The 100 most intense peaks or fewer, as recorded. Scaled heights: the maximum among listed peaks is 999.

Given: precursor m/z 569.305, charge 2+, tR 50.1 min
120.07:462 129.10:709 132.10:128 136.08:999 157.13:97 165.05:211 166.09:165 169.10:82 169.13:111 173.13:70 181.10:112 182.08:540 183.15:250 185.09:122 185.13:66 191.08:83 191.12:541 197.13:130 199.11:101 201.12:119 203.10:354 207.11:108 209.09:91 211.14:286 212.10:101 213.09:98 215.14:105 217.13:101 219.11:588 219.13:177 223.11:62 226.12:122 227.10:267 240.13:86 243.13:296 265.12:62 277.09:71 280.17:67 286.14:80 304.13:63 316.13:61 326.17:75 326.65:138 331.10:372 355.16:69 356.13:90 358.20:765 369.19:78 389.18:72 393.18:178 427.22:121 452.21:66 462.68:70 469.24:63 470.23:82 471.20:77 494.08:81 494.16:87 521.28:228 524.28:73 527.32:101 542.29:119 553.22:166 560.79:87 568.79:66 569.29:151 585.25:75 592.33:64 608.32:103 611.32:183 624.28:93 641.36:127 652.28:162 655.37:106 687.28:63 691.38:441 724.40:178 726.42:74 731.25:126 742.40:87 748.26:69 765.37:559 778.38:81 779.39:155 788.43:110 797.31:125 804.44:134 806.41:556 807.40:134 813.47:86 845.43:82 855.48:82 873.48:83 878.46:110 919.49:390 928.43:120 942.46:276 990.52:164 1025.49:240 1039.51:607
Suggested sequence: FALDGLKQVM(+15.99) (prob. 99%)
Mods: oxidation on M10; Molecular formula: C51H84N12O15S; Theoretical neutral mass: 1136.5900 Da; Intensity explained: 19%; Bonds covered: 6 of 9; Protein match: Stalled ribosome sensor GCN1 (GCN1, Q92616); Protein positions: 2060-2069; Species: Homo sapiens; Stretches of unproven order: F1-A2, G5-L6, V9-M10
Annotation:
mz,ion
265.12,y2
393.18,y3
521.28,y4
691.38,y6
806.41,y7
919.49,y8
219.11,b2
873.48,b8
201.12,y2-CH4SO
855.48,b8-H2O
191.12,a2
560.79,p-NH3^2+

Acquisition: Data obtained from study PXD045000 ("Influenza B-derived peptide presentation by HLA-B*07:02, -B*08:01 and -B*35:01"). Source species: Homo sapiens. Experimental condition: strain: C1R.B*35:01; material: B-lymphoblastoid cells; genotype: transfected with HLA-B*35:01; treatment: uninfected; extract: HLA class I peptides immunopurified with W6/32 antibody; fraction: pool 8. Which protease was used? None; the peptides were measured undigested. The measurements were made on Q Exactive.